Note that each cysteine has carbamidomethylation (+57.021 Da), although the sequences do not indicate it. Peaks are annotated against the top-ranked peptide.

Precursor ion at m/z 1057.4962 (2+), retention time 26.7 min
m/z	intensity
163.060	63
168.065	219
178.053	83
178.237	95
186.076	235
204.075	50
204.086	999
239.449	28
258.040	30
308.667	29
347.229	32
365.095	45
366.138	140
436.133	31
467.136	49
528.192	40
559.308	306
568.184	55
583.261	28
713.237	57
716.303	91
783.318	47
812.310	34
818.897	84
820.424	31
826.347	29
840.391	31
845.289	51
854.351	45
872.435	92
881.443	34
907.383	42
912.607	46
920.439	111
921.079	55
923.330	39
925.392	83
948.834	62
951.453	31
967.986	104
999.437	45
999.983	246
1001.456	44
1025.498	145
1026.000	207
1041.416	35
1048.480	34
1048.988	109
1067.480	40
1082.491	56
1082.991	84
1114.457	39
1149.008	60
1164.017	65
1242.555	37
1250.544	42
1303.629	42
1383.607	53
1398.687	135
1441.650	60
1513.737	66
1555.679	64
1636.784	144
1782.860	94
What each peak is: [(559.308, "y5"), (999.983, "y17^2"), (1026.000, "p-CH4SO^2 iso1"), (1025.498, "p-CH4SO^2"), (1398.687, "y12"), (1048.988, "p-NH3^2"), (967.986, "y17-CH4SO^2"), (872.435, "y8"), (716.303, "b6"), (1555.679, "b13"), (999.437, "b8"), (1114.457, "b9"), (1242.555, "b10"), (1048.480, "p-H2O^2"), (347.229, "y3"), (951.453, "y16^2")]
Proposed peptide: DPNM(+15.99)KNPWDKPTDPDSIK 0.90
Molecular formula: C91H140N24O32S
Calculated monoisotopic mass: 2112.9786 Da
Precursor mass error: -0.4 ppm
Intensity explained: 30%
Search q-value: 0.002
Protein: NAD(P)H-quinone oxidoreductase subunit L, chloroplastic (ndhL, Q9CAC5)
Protein's organism: Arabidopsis thaliana
Observed mass: 2112.978 Da

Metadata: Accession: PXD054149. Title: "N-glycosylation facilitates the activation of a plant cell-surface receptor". Organism: Arabidopsis thaliana. The study investigates how N-glycosylation of the plant receptor kinase MIK2 promotes recognition of SCOOP peptides and co-receptor BAK1 binding. MIK2-HA was immunopurified from transgenic Arabidopsis seedlings and its N-glycosylation sites were mapped by LC-MS/MS; a single run is provided. Experimental condition: material: seedlings, MIK2-HA gel band; genotype: 35S::MIK2-HA overexpression; time: 2 weeks; medium: 1/2 MS plates; extract: anti-HA immunoprecipitation, in-gel trypsin digest. Protein digestion was performed with trypsin. Setup: Orbitrap Fusion Lumos, HCD.